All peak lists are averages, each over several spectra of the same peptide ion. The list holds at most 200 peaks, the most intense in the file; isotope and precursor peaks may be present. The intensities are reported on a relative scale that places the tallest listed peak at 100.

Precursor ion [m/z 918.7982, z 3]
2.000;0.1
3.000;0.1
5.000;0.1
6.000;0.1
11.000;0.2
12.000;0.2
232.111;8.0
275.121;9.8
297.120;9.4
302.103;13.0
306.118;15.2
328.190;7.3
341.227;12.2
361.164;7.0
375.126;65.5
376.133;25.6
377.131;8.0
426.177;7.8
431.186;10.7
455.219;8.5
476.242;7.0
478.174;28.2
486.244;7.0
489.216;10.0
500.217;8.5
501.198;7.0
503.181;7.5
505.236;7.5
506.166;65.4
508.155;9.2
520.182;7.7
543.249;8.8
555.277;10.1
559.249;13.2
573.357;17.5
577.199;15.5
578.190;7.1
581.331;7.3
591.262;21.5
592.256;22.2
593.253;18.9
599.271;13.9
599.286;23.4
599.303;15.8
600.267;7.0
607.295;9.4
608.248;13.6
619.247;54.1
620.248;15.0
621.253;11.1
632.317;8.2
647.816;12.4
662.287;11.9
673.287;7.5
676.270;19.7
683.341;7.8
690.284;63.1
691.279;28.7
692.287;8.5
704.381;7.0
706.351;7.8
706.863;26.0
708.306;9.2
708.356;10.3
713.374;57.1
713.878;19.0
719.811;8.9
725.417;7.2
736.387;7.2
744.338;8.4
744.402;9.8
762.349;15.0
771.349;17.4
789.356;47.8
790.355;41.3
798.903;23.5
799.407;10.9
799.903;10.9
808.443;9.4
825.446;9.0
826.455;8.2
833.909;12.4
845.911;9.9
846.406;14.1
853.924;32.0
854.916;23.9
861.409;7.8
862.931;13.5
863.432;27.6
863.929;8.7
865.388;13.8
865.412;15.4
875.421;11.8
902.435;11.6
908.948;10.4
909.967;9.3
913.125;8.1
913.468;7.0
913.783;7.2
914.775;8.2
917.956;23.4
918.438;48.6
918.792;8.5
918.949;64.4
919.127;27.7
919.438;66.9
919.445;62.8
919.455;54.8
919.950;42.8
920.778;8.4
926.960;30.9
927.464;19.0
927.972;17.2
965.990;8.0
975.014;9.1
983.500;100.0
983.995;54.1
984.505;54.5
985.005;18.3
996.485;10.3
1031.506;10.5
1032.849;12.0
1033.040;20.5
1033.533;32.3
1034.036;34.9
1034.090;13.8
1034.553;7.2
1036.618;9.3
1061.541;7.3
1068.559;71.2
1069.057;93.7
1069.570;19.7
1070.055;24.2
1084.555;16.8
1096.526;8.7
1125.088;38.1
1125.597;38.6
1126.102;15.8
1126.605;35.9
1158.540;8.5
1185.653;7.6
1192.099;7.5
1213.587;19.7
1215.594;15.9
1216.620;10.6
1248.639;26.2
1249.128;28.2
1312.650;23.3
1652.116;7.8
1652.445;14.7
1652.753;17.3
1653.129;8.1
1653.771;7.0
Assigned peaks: y5 at 573.357, y7 +HD at 825.446, y9 +GT at 983.500, y10 +T at 1084.555, y11 +E at 1213.587, y11^2 at 607.295, y12 +V at 1312.650, y13^2 +V at 706.351, y15^2 +GQ at 798.903, y16^2 +Q at 862.931, y17^2 +Q at 926.960, y19^2 +VI at 1033.040, y20^2 +A at 1068.559, y21^2 +I at 1125.088, b3 +C(cam)VD at 375.126, b4 +M at 506.166, b5 +I at 619.247, b6 +A at 690.284, b7 +V at 789.356, b8 +I at 902.435, b10 +QQ at 1158.540, b11 +G at 1215.594, y8-NH3^2 at 455.219, y12-H2O^2 at 647.816, y16-H2O^2 at 853.924, b7-H2O at 771.349, b15-H2O at 1652.753, a2 at 232.111, a4 at 478.174, a5 at 591.262, a6 at 662.287, prec-NH3^3 at 913.125, prec^3 at 918.792, internal-DMIA at 431.186, b3 M+1 at 376.133, b3 M+2 at 377.131, b5 M+1 at 620.248, b5 M+2 at 621.253, b6 M+1 at 691.279, b6 M+2 at 692.287, b7 M+1 at 790.355, y15^2 M+1 at 799.407, y15^2 M+2 at 799.903, y7 M+1 at 826.455, y16^2 M+1 at 863.432, y16^2 M+2 at 863.929, prec-NH3^3 M+1 at 913.468, y17^2 M+1 at 927.464, y17^2 M+2 at 927.972, y9 M+1 at 984.505, y19^2 M+1 at 1033.533, y19^2 M+2 at 1034.036, y19^2 M+3 at 1034.553, y20^2 M+1 at 1069.057, y20^2 M+2 at 1069.570, y20^2 M+3 at 1070.055, y21^2 M+1 at 1125.597, y21^2 M+2 at 1126.102, y21^2 M+3 at 1126.605, b15-H2O M+1 at 1653.771
Peptide: C(cam)VDMIAVIQQGQVVETGTHDELLAK (confidence 0.99)
Mods: carbamidomethylation on C1

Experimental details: The sample is from Zea mays. Ions fragmented via CID.